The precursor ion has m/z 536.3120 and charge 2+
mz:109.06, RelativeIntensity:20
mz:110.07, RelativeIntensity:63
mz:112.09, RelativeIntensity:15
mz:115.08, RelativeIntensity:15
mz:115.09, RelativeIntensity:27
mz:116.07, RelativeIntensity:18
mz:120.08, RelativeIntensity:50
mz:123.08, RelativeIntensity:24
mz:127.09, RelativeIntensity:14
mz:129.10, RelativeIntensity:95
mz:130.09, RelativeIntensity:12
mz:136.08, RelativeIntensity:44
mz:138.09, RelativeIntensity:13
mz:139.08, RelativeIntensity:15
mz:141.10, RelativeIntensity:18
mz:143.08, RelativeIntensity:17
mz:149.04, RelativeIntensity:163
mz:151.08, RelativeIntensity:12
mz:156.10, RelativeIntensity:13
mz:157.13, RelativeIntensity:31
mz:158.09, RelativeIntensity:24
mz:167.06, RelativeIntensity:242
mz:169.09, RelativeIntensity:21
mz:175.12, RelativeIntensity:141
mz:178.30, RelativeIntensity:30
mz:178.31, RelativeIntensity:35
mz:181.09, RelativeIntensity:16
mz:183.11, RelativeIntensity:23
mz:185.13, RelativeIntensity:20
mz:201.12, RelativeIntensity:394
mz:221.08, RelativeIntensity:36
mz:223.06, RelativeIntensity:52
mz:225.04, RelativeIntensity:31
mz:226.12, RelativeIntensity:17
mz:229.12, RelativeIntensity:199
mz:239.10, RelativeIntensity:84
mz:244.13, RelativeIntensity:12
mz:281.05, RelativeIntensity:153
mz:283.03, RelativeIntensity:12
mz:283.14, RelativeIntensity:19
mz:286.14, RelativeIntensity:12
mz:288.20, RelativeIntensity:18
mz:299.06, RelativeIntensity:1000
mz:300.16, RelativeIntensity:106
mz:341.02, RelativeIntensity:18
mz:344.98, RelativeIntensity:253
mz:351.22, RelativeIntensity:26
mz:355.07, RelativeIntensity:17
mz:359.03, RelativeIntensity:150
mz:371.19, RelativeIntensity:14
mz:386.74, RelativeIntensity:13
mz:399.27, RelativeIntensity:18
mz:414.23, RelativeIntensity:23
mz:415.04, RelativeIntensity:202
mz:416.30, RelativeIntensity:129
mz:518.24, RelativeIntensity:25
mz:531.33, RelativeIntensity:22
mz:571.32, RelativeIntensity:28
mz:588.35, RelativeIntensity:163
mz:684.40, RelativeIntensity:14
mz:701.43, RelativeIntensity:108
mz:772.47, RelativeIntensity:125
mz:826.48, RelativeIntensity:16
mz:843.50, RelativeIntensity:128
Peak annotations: y1 (175.12), y2 (288.20), y3 (416.30), y4 (531.33), y5 (588.35), y6 (701.43), y6++ (351.22), y7 (772.47), y7++ (386.74), y8 (843.50), b2 (229.12), b3 (300.16), b4 (371.19), y1-NH3 (158.09), y3-NH3 (399.27), y5-NH3 (571.32), y6-NH3 (684.40), y8-NH3 (826.48), a2 (201.12), int LGD (286.14), int LGDK (414.23), imm. R-NH3 (112.09)
Best hit: DLAALGDKIR
Chance of being right: 0.99
Modified residues: none
Monoisotopic mass: 1070.6084 Da
Precursor error: +1.0 ppm
Explained intensity: 36%
Backbone bonds with an ion: 8 of 9
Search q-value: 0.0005
From protein: Spectrin alpha chain (O3P69_001268, A0AAW0UPI8)
Position in protein: 1229-1238
Taxon: Scylla paramamosain
Measured neutral mass: 1070.609 Da

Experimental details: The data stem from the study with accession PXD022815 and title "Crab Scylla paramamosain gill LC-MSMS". Source organism: Scylla paramamosain. Proteins were digested with trypsin. Acquisition details: instrument Orbitrap Fusion Lumos, fragmentation HCD.